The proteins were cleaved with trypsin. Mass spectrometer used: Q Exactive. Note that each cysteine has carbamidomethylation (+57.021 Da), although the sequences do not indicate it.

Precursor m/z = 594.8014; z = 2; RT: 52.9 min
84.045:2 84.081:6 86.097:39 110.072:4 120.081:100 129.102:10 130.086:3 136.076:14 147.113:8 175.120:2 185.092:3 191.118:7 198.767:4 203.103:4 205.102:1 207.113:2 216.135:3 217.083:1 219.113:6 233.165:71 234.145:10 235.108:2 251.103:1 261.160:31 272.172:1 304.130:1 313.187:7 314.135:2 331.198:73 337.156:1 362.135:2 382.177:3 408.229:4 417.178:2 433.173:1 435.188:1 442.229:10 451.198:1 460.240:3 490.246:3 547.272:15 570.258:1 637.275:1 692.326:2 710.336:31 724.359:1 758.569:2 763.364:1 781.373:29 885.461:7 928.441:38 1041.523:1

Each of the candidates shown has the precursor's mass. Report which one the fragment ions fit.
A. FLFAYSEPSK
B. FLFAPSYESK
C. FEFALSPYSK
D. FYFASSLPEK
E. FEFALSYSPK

The answer is A. Matched b and y ions stand at 11 for A, 8 for B, 3 for C, 2 for D and 3 for E.

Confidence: very strong
Interpreted peaks: imm. F = 120.081; y(3) = 331.198; a(2) = 233.165; imm. L/I = 86.097; y(8) = 928.441; y(6) = 710.336; b(2) = 261.160; y(7) = 781.373; y(5) = 547.272; imm. Y = 136.076; y(1)-H2O = 129.102; y(2) = 234.145; y(4)-H2O = 442.229; y(1) = 147.113; y(3)-H2O = 313.187; int(FA-CO) = 191.118; int(FA) = 219.113; imm. K-NH3 = 84.081; b(3) = 408.229; y(2)-H2O = 216.135; y(1)-NH3 = 130.086; y(4) = 460.240; int(FAY) = 382.177; int(PS) = 185.092; int(AY) = 235.108; int(SEP) = 314.135; int(AY-CO) = 207.113; imm. E-H2O = 84.045; y(6)-H2O = 692.326; y(7)-H2O = 763.364; int(YS) = 251.103; int(SE) = 217.083; y(9) = 1041.523